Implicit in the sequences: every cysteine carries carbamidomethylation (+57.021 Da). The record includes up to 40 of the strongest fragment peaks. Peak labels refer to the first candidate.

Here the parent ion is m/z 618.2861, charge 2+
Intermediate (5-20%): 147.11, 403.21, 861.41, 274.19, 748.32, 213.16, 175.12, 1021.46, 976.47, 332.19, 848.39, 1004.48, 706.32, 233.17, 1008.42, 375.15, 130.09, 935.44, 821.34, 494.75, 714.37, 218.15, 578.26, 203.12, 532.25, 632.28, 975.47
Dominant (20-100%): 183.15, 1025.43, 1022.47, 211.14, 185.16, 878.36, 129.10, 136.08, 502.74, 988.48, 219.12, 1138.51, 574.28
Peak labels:
147.11: y(1) +K
218.15: y(2) +A
332.19: y(3) +N
578.26: y(5) +MD
706.32: y(6) +Q
821.34: y(7) +D
878.36: y(8) +G
1025.43: y(9) +F
1138.51: y(10) +L
211.14: b(2) +PL
129.10: y(1)-H2O
130.09: y(1)-NH3
183.15: a(2)
Proposed peptides:
- PLFGDQMDNAK (firm, 99%)
Matched intensity: 48%; Backbone bonds with an ion: 9 of 10; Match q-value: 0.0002; Source protein: UDP-glucuronosyltransferase (LOC100755423, G3IET7); Protein's organism: Cricetulus griseus; Termini: one end was not made by the enzyme; Stretches of unproven order: M7-D8

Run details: The sample under study is from Cricetulus griseus. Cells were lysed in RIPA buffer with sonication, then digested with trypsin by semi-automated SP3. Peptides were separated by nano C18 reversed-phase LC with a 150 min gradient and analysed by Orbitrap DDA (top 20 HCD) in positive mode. Conditions of this sample: strain: CHO-K1 (monoclonal antibody producing); material: cells; medium: SFM-II; treatment: 37 °C (no shift). The peptides come from proteins digested with trypsin. Peptides were fragmented with HCD and the spectra were recorded on Orbitrap Eclipse.